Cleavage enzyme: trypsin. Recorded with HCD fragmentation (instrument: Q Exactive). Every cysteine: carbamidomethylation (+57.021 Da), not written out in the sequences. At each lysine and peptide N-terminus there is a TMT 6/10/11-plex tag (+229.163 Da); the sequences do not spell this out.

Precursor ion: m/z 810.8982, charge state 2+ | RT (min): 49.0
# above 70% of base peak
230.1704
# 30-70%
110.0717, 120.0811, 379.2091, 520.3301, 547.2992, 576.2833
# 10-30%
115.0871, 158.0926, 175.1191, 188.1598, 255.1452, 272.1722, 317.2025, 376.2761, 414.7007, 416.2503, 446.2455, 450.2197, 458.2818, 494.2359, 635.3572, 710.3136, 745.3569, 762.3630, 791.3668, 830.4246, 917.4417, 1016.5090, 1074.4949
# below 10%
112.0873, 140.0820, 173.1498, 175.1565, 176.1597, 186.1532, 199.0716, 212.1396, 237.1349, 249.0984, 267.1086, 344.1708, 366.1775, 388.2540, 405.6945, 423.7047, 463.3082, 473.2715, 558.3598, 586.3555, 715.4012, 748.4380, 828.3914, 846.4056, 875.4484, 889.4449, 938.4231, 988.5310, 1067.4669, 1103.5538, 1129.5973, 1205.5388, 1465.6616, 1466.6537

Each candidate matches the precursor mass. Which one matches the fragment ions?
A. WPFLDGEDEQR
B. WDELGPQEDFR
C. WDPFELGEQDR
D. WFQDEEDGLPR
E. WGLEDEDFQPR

Candidate E.

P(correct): 99%
Interpreted peaks: y1 +R 175.1191, y2 +P 272.1722, y4 +FQ 547.2992, y6 +ED 791.3668, y10 1205.5388, b1 +W 416.2503, b2 +G 473.2715, b3 +L 586.3555, b4 +E 715.4012, b5 +D 830.4246, b7 +ED 1074.4949, y1-NH3 158.0926, y2-NH3 255.1452, a1 388.2540, a3 558.3598, R-NH3 immonium 112.0873, F immonium 120.0811, whole tag 230.1704